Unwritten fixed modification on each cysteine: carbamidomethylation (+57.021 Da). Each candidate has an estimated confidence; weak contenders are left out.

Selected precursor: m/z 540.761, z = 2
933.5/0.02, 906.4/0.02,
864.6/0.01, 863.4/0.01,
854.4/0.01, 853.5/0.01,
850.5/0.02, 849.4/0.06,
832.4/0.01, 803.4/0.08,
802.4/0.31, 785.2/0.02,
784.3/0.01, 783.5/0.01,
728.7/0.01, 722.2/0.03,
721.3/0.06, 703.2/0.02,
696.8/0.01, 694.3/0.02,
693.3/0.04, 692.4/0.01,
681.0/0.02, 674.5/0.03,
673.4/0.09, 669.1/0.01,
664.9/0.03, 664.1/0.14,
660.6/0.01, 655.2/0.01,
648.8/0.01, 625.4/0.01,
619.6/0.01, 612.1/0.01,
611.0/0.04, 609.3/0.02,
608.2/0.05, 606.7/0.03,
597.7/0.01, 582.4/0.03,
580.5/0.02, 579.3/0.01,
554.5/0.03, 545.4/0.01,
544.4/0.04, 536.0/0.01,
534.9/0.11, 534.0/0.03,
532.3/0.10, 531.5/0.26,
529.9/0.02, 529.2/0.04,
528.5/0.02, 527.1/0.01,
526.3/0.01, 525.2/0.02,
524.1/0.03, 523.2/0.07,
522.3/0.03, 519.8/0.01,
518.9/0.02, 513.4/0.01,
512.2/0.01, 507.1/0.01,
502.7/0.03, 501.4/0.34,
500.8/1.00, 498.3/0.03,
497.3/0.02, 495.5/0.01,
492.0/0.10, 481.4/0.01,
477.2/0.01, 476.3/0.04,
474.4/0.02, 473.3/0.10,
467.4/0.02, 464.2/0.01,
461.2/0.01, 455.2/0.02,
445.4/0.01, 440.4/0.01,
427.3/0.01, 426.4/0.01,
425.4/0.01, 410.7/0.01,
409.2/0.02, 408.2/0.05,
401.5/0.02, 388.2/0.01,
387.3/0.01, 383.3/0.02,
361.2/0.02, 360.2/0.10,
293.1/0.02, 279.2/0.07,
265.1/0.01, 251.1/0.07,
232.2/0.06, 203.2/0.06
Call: FMEEALQGR (prob. 99%)
Calculated monoisotopic mass: 1079.5070 Da; Cleavages seen: 6 of 8; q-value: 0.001; Cleavage: one end was not made by the enzyme; Order not shown by the fragments: F1-M2, G8-R9
Identified fragments:
* 232.2 = y2 +GR
* 360.2 = y3 +Q
* 473.3 = y4 +L
* 544.4 = y5 +A
* 673.4 = y6 +E
* 802.4 = y7 +E
* 279.2 = b2 +FM
* 408.2 = b3 +E
* 608.2 = b5 +EA
* 721.3 = b6 +L
* 849.4 = b7 +Q
* 251.1 = a2
* 693.3 = a6
* 531.5 = parent-H2O^2
* 361.2 = y3 M+1
* 409.2 = b3 M+1
* 474.4 = y4 M+1
* 545.4 = y5 M+1
* 609.3 = b5 M+1
* 674.5 = y6 M+1
* 722.2 = b6 M+1
* 803.4 = y7 M+1
* 850.5 = b7 M+1

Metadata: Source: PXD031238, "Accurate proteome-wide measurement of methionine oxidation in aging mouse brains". Species of origin: Mus musculus. Recorded for this sample: strain: C57BL/6; material: brain cortex. Digestion enzyme: trypsin. The measurements used Orbitrap Fusion Lumos as the mass spectrometer and CID for fragmentation. MS2 resolution: low (0.5 m/z tolerance).